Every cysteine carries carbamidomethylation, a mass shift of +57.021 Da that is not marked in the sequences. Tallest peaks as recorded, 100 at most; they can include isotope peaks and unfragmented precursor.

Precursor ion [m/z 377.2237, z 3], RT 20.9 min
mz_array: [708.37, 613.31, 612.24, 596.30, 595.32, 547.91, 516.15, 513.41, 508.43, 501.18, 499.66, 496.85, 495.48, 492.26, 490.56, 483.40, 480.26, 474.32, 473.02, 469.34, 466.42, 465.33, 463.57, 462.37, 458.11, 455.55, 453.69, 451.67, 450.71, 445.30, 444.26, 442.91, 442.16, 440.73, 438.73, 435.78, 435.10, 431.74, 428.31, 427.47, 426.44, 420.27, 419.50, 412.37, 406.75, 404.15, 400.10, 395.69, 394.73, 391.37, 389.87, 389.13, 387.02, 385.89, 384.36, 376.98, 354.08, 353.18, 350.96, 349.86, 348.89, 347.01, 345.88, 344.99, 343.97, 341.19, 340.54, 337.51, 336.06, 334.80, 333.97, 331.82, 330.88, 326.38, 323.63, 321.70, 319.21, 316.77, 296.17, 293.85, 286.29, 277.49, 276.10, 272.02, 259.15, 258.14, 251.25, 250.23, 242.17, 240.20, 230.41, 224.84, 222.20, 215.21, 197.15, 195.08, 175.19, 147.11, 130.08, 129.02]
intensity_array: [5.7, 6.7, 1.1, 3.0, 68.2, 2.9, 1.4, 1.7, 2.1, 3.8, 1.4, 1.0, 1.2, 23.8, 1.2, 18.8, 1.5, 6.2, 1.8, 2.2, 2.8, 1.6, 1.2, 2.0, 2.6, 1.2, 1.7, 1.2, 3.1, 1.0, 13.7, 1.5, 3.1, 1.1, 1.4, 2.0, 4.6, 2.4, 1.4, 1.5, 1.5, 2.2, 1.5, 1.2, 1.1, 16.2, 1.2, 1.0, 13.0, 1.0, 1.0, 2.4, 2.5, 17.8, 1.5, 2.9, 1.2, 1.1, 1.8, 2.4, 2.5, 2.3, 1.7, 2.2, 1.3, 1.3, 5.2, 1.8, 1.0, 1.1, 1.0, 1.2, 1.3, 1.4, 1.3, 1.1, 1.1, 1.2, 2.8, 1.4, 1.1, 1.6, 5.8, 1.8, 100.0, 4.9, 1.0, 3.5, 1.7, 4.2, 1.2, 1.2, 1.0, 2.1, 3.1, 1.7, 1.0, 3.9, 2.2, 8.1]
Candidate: ELQELLKEK
Confidence: moderate
Neutral mass: 1128.649 Da
Fragment matches:
y(4)++ 259.15
b(5)-H2O 595.32
b(8)++ 492.26
b(8)-H2O++ 483.40
y(3) 404.15
y(7)++ 444.26
y(1)-H2O 129.02
b(5) 613.31
y(2) 276.10
y(2)-H2O 258.14
y(1) 147.11

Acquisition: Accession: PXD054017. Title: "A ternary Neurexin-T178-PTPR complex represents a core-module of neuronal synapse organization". Species listed for the study: Mus musculus and Rattus norvegicus. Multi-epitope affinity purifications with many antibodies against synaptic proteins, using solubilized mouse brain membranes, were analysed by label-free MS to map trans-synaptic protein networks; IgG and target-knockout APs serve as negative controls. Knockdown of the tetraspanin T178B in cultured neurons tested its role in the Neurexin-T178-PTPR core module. Enzymatic digestion was performed using trypsin. Fragment masses are of low resolution, good to about 0.5 m/z.